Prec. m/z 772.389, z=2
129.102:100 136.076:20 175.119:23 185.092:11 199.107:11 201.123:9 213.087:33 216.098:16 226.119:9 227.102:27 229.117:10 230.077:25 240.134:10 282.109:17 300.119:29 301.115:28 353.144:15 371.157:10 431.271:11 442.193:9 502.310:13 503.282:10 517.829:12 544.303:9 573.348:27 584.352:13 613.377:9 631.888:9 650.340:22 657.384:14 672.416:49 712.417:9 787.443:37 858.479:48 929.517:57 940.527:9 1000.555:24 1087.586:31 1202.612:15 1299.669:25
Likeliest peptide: [+42.0106]-TTPDSAAADVAAKQR, probability 0.99
Mods: acetylation on the N-terminus | Intensity explained: 61% | Bond coverage: 12 of 14 | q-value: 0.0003 | Order not fixed by the main ion series: T1-T2, K13-Q14
Peak assignments: 175.119 (y1 +R) | 431.271 (y3 +KQ) | 502.310 (y4 +A) | 573.348 (y5 +A) | 672.416 (y6 +V) | 787.443 (y7 +D) | 858.479 (y8 +A) | 929.517 (y9 +A) | 1000.555 (y10 +A) | 1087.586 (y11 +S) | 1202.612 (y12 +D) | 1299.669 (y13 +P) | 650.340 (y13(2+)) | 227.102 (b2-H2O) | 185.092 (internal-PD-CO) | 199.107 (internal-TP) | 213.087 (internal-PD) | 282.109 (internal-PDS-H2O) | 300.119 (internal-PDS) | 371.157 (internal-PDSA) | 442.193 (internal-PDSAA)

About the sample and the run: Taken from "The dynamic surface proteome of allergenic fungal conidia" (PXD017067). The sample: organism: Alternaria alternata; material: resting conidia. Proteins were proteolysed with trypsin. Source instrument: Q Exactive.